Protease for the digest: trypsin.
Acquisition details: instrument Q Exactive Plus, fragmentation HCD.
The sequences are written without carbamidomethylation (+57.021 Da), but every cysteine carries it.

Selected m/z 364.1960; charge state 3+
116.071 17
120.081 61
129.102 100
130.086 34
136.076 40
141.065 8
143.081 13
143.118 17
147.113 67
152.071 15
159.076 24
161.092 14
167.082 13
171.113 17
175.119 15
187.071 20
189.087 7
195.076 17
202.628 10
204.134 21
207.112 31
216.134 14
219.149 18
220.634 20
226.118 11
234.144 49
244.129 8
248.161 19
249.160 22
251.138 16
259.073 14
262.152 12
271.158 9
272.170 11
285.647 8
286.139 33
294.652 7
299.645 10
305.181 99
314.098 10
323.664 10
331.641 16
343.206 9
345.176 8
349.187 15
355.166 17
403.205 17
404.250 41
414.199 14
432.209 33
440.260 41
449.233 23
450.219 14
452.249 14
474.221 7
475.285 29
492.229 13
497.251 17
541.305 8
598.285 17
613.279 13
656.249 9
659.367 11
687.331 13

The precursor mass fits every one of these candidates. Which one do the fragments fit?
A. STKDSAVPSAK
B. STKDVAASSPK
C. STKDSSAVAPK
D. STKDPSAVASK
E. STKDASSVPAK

Choice D (STKDPSAVASK). Compare the matched b and y ions: 6 for A, 4 for B, 4 for C, 10 for D and 4 for E.

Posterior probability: 0.99
Peak annotations: 129.102 = y1-18, 130.086 = y1-17, 147.113 = y1, 161.092 = a2, 189.087 = b2, 202.628 = y4^2, 216.134 = y2-18, 234.144 = y2, 299.645 = b6-18^2, 305.181 = y3, 345.176 = internal TKD, 404.250 = y4, 414.199 = b4-18, 432.209 = b4, 475.285 = y5, 598.285 = b6-18, 659.367 = y7, 687.331 = b7